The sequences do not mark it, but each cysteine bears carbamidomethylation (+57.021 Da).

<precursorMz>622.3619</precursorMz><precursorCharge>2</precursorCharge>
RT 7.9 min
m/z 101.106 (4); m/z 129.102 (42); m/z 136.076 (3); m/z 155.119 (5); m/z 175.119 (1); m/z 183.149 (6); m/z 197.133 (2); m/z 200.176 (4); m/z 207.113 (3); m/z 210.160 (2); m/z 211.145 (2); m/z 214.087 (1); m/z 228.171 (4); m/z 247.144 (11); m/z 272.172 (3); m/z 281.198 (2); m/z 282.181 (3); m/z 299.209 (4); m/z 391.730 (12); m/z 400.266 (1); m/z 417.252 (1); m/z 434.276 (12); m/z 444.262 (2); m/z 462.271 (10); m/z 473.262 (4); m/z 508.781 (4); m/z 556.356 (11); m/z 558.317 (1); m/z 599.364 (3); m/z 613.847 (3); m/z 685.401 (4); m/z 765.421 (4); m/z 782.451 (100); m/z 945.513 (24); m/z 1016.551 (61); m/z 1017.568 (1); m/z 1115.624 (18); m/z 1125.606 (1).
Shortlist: {"KVAYPEGVKPR": "99%"}
Modified residues: none; Mass error: +0.6 ppm; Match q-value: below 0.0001; Source protein: Mannose-1-phosphate guanyltransferase (SMACR_07787, A0A8S8ZMK7); Position in protein: 441-451; Species: Sordaria macrospora; Observed mass: 1242.709 Da; Residues whose order the peaks leave open: G7-V8
Fragment assignments: a1 at 101.106, imm Y at 136.076, y1 at 175.119, a2 at 200.176, b2-H2O at 210.160, b2-NH3 at 211.145, b2 at 228.171, y2 at 272.172, b3-H2O at 281.198, b3-NH3 at 282.181, b3 at 299.209, y7 2+ at 391.730, y3 at 400.266, a4 at 434.276, b4-H2O at 444.262, b4 at 462.271, y8 2+ at 473.262, y9 2+ at 508.781, y5 at 556.356, y10 2+ at 558.317, precursor-NH3 2+ at 613.847, y6 at 685.401, y7-NH3 at 765.421, y7 at 782.451, y8 at 945.513, y9 at 1016.551, y10 at 1115.624

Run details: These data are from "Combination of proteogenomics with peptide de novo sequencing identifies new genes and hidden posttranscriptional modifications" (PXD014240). This sample is of Sordaria macrospora origin. Sample conditions: strain: R19027 (wild type); genotype: wild type; genome: PRJNA391581; material: mycelium; time: 7 days; medium: BMM liquid medium; method: trypsin digestion, pH 8. Protease used: trypsin.